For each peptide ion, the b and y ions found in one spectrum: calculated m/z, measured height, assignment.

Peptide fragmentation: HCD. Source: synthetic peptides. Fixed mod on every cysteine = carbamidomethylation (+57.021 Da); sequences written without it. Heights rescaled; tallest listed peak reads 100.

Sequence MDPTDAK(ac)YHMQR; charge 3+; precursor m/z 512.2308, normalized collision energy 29
175.1190[6] y1
247.0747[23] b2
286.1421[6] y4++
303.1775[5] y2
434.2180[11] y3
452.7265[6] y6++
488.2451[14] y7++
545.7585[32] y8++
571.2769[18] y4
596.2824[54] y9++
644.8088[100] y10++
702.3223[14] y11++
734.3403[16] y5
904.4458[7] y6
975.4829[7] y7
1090.5099[8] y8

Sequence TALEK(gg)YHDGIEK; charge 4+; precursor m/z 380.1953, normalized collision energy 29
147.1128[100] y1
173.0921[96] b2
276.1554[40] y2
286.1761[6] b3
349.6770[23] y6++
431.2087[27] y7++
446.2609[49] y4
479.2431[15] b7++
552.2776[26] y8++
561.2878[72] y5
616.7990[46] y9++
698.3468[64] y6
861.4101[72] y7

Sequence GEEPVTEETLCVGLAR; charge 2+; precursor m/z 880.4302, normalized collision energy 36
175.1190[18] y1
187.0713[33] b2
246.1561[9] y2
316.1139[8] b3
359.2401[5] y3
413.1667[4] b4
416.2616[28] y4
512.2351[2] b5
515.3300[15] y5
613.2828[4] b6
675.3607[35] y6
722.8768[4] y13++
788.4447[27] y7
889.4924[53] y8
1018.5350[54] y9
1147.5776[49] y10
1248.6252[100] y11
1347.6937[16] y12
1444.7465[19] y13

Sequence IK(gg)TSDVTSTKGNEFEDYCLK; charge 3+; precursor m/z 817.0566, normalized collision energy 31
147.1128[13] y1
260.1969[8] y2
356.2292[18] b2
420.2275[12] y3
457.2769[9] b3
583.2908[25] y4
659.3359[8] b5
698.3178[9] y5
701.8190[6] y11++
738.3704[4] b13++
752.3428[5] y12++
758.4043[10] b6
795.8589[10] y13++
827.3604[7] y6
846.3827[17] y14++
895.9169[17] y15++
933.9395[10] b16++
953.4304[9] y16++
974.4288[10] y7
996.9464[28] y17++
1047.4702[100] y18++
1103.4714[5] y8
1168.5392[12] y19++
1217.5143[8] y9
1274.5358[32] y10
1402.6307[6] y11
1503.6785[5] y12

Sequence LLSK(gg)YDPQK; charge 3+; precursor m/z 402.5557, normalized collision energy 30
147.1128[16] y1
186.6157[4] y3++
227.1754[15] b2
244.1292[3] y4++
275.1714[7] y2
372.2242[100] y3
446.7298[3] y6++
487.2511[12] y4
490.2458[9] y7++
546.7878[2] y8++
650.3144[37] y5
892.4523[3] y6
979.4843[4] y7

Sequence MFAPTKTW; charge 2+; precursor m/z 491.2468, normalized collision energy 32
205.0972[41] y1
279.1162[85] b2
306.1448[12] y2
316.6738[46] y5++
350.1533[32] b3
352.1923[5] y6++
434.2398[29] y3
535.2875[17] y4
632.3402[100] y5
703.3774[61] y6
777.3964[7] b7
850.4457[12] y7

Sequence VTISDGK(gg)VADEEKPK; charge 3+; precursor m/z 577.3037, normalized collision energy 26
147.1128[1] y1
201.1234[23] b2
244.1656[5] y2
372.2605[3] y3
408.7085[2] y7++
607.8224[7] y10++
615.3041[2] b11++
630.3457[3] y5
665.3359[9] y11++
708.8519[56] y12++
745.3727[6] y6
765.3939[100] y13++
815.4258[2] b7
815.9178[47] y14++
816.4098[43] y7
915.4782[6] y8
1416.6965[1] y12

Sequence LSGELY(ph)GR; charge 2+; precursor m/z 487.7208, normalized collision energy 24
175.1190[1] y1
201.1234[38] b2
232.1404[5] y2
258.1448[2] b3
294.6307[3] y4++
359.1520[2] y5++
387.1874[11] b4
387.6628[10] y6++
431.1787[20] y7++
475.1701[25] y3
500.2715[3] b5
588.2542[39] y4
717.2968[7] y5
774.3182[100] y6
861.3502[66] y7

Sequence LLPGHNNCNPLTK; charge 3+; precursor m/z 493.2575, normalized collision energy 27
147.1128[1] y1
227.1754[10] b2
248.1605[3] y2
458.2973[4] y4
549.2615[9] y9++
577.7722[3] y10++
626.2986[100] y11++
682.8406[3] y12++
846.4138[1] y7
960.4567[2] y8

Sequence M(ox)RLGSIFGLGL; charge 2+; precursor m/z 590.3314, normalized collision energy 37
132.1019[25] y1
189.1234[45] y2
302.2074[6] y3
304.1438[2] b2
337.6863[2] b6++
359.2289[1] y4
411.2206[2] b7++
417.2278[2] b3
439.7313[3] b8++
474.2493[2] b4
561.2814[12] b5
674.3654[40] b6
821.4338[12] b7
878.4553[100] b8
991.5394[9] b9
1048.5608[6] b10

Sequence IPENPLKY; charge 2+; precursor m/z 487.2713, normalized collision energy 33
182.0812[28] y1
211.1441[12] b2
260.6601[2] y4++
310.1761[32] y2
340.1867[4] b3
423.2602[3] y3
430.7292[100] y7++
454.2296[17] b4
520.3130[32] y4
551.2824[41] b5
634.3559[24] y5
664.3665[9] b6
763.3985[17] y6
792.4614[3] b7
860.4512[61] y7

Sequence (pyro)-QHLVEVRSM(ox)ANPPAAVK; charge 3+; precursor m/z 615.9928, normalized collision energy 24
147.1128[8] y1
246.1812[3] y2
249.0982[50] b2
362.1823[41] b3
461.2507[27] b4
540.2687[4] b9++
575.7873[5] b10++
579.3084[16] y11++
582.3610[12] y6
590.2933[14] b5
628.8427[36] y12++
632.8088[13] b11++
681.3351[7] b12++
693.3639[100] y13++
742.8981[89] y14++
765.3801[7] b14++
767.4410[6] y8
799.4402[56] y15++
800.8987[7] b15++
850.4329[4] b16++
1264.6102[6] b11

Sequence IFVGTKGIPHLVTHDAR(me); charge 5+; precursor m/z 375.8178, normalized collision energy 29
189.1346[18] y1
256.6324[19] y4++
260.1717[100] y2
307.1562[22] y5++
321.5104[12] y8+++
353.8613[18] y9+++
356.6905[8] y6++
375.1987[66] y3
413.2325[19] y7++
453.2615[12] y12+++
457.2789[15] b9++
481.7620[33] y8++
505.9512[19] y14+++
512.2576[23] y4
530.2883[67] y9++
538.9740[2] y15+++
539.3033[3] b15+++
613.3052[66] y5
615.3411[25] y11++
679.3886[11] y12++
703.4138[3] b7
712.3737[67] y6
825.4577[47] y7
962.5167[5] y8
1059.5695[12] y9